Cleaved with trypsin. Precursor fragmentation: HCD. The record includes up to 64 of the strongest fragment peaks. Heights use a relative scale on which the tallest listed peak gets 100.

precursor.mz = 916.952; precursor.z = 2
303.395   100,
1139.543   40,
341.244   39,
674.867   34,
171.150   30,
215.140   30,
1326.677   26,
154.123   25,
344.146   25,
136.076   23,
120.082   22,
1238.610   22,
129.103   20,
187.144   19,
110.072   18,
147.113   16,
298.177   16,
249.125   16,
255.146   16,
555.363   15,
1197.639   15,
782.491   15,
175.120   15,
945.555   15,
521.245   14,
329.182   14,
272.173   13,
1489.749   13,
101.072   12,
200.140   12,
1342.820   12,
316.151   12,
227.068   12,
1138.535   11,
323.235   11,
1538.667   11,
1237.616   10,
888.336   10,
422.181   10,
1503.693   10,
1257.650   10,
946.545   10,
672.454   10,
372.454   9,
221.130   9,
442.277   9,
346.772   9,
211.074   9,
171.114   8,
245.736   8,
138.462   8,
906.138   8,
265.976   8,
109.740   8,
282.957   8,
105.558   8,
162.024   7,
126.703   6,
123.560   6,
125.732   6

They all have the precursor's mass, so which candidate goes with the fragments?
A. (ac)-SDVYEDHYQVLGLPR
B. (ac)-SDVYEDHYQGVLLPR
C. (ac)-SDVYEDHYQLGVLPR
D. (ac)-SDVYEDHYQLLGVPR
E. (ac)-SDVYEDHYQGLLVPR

A

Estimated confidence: 0.99
Peaks accounted for: 101.072: Q immonium, 110.072: H immonium, 136.076: Y immonium, 175.120: y1+, 227.068: b2-H2O+, 255.146: y2-NH3+, 272.173: y2+, 316.151: a3+, 344.146: b3+, 442.277: y4+, 555.363: y5+, 782.491: y7+, 888.336: b7+, 945.555: y8+, 1197.639: y10+, 1326.677: y11+, 1489.749: y12+